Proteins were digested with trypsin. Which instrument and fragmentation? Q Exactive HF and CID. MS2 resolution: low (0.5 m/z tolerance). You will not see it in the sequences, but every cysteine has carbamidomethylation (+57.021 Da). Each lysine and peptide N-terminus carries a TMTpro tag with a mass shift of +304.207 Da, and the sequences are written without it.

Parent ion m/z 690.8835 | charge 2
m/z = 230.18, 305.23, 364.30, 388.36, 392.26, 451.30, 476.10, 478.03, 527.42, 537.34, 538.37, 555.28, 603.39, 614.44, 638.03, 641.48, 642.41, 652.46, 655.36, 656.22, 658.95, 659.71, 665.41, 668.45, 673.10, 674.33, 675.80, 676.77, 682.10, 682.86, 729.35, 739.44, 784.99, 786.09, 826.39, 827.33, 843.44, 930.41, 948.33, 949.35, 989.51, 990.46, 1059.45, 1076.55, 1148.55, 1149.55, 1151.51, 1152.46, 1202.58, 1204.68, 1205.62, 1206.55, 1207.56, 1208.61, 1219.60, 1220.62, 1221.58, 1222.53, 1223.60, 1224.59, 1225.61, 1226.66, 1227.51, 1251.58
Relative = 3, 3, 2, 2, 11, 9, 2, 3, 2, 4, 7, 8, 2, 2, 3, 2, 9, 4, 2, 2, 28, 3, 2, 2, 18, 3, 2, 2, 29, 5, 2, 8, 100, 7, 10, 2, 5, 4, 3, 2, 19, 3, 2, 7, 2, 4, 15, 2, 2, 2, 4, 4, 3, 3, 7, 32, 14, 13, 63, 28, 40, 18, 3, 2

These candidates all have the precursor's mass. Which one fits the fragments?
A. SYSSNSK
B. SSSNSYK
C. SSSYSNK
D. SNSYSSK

Option A, SYSSNSK.

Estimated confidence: near certain
Fragment annotation:
| m/z | ion |
|---|---|
| 451.30 | y1 |
| 538.37 | y2 |
| 652.46 | y3 |
| 739.44 | y4 |
| 989.51 | y6 |
| 392.26 | b1 |
| 555.28 | b2 |
| 642.41 | b3 |
| 729.35 | b4 |
| 843.44 | b5 |
| 930.41 | b6 |
| 537.34 | b2-H2O |
| 364.30 | a1 |
| 614.44 | a3 |
| 826.39 | y5 or b5-NH3 |
| 682.10 | precursor-H2O²⁺ |
| 990.46 | y6+i |